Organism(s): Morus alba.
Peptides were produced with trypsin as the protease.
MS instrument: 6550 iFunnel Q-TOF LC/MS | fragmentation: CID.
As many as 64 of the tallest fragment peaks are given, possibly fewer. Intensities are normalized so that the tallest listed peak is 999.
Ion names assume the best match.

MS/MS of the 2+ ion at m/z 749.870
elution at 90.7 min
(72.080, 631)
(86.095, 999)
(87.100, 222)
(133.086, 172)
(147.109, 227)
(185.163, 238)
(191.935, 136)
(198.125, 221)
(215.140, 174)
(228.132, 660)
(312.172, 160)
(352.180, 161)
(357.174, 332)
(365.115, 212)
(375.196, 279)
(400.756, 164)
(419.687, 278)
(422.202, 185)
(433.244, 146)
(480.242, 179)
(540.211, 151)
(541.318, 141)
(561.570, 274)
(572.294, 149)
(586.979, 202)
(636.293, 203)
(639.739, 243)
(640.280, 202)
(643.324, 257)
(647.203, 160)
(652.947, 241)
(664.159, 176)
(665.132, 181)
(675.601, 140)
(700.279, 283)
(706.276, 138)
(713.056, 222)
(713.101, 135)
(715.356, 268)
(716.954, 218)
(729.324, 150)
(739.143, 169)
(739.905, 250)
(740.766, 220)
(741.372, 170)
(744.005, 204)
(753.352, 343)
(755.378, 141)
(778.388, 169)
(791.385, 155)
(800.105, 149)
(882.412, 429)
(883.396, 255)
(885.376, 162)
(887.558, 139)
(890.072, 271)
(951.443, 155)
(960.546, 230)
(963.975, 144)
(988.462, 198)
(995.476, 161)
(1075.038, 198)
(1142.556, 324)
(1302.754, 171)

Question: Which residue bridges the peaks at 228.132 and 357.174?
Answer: The spacing comes out at 129.042. That corresponds to glutamate (E), residue mass 129.043.

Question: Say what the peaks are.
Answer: 86.095: imm. L/I | 147.109: y1 | 228.132: b3 | 357.174: b4 | 480.242: y4 | 636.293: y10++ | 640.280: y5 | 753.352: y6 | 882.412: y7 | 995.476: y8 | 1142.556: y9

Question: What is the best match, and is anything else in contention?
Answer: GGIEFLELC[+57.0215]GFEK [high]

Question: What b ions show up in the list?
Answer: b3 and b4.

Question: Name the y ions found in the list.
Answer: y1, y4, y5, y6, y7, y8, y9 and y10.

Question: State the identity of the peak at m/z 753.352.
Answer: The ion at m/z 753.352 is y6, corresponding to the last 6 residues (LCGFEK), charge 1+.